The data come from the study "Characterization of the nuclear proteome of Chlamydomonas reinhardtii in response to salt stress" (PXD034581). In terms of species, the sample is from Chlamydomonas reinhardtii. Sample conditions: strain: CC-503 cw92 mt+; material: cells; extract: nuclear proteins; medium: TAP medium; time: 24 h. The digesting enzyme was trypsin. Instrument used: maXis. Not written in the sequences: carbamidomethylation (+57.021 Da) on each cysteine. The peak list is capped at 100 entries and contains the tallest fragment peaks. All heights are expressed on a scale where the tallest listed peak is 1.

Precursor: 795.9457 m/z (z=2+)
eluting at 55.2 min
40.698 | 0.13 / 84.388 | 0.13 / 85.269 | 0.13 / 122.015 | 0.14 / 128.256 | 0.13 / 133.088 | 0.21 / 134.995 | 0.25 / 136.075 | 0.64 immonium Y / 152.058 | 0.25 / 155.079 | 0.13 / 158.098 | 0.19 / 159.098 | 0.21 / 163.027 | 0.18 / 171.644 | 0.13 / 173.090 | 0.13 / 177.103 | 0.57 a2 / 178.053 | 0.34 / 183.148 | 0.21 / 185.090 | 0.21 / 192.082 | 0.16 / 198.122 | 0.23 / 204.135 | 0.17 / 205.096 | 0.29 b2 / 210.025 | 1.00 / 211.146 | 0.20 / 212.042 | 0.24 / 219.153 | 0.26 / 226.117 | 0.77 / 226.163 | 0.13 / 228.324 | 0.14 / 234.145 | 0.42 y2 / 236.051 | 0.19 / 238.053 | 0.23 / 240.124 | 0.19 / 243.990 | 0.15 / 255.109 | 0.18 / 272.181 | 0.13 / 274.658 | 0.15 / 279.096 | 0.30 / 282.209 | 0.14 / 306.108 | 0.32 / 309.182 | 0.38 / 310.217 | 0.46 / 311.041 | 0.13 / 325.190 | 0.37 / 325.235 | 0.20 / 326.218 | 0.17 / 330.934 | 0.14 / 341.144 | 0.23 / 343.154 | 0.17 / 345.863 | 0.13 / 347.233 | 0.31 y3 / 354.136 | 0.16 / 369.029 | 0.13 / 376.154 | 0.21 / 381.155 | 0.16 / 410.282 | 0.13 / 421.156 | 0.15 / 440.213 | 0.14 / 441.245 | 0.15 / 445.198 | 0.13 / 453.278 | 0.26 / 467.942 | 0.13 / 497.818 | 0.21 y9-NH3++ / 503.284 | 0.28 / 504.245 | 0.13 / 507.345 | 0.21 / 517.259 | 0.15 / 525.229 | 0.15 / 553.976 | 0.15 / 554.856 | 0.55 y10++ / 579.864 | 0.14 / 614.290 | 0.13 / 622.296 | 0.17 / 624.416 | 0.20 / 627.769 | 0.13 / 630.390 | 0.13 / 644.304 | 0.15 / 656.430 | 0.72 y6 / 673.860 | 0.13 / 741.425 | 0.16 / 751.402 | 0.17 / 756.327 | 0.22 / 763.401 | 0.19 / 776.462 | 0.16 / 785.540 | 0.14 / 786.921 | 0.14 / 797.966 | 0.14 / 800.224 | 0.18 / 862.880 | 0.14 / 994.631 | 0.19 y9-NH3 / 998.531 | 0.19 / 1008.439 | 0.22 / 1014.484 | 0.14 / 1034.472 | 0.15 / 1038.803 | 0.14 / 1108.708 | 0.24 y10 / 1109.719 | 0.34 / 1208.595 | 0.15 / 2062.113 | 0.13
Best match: GFYDPQVKPIVLSK
Probability correct: 0.90
Mods: none
Formula: C76H119N17O20
Error: -3.1 ppm
Neutral mass: 1589.877 Da
Order not fixed by the main ion series: G1-F2, Y3-D4, P5-K8, P9-V11, S13-K14